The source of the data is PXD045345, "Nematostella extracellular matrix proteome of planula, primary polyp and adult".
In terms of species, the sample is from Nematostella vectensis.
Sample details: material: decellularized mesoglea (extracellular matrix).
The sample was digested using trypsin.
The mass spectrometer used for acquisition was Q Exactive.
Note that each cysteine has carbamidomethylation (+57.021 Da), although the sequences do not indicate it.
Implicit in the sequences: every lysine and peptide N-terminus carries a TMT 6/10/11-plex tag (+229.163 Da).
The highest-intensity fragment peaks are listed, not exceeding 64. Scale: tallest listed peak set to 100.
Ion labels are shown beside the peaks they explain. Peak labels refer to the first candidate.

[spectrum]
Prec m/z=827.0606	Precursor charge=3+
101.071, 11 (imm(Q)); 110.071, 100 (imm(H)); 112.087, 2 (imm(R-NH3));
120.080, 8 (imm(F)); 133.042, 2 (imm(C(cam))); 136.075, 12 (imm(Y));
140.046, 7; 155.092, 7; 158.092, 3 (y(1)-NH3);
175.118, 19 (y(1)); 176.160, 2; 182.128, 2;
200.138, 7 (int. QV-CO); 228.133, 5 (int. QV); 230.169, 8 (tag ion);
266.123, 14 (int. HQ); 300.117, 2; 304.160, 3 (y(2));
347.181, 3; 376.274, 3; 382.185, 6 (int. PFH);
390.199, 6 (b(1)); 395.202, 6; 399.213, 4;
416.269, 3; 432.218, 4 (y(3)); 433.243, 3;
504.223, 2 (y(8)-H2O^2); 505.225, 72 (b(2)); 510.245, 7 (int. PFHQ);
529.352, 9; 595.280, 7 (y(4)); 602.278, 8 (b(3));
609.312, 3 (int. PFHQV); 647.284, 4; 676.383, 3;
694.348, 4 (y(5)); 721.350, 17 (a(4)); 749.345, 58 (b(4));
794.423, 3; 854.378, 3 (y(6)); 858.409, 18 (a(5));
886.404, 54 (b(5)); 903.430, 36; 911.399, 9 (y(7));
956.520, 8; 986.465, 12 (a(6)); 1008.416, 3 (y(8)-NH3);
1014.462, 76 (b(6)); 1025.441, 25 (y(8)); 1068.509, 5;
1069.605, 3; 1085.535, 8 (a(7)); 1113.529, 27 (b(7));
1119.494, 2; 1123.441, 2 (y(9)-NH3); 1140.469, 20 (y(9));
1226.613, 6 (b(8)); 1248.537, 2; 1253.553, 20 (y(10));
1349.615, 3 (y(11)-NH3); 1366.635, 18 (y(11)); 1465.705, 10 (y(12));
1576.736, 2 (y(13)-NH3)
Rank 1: CDPFHQVLLDNGCVYQER
Estimated confidence: 99%
Next best: none in contention
Modified residues: only the fixed ones; Chemical formula: C104[13C]4H164N29[15N]O33S2; Explained intensity: 86%; Bonds covered: 17 of 17; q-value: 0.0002; Species: Nematostella vectensis; Neutral mass: 2478.160 Da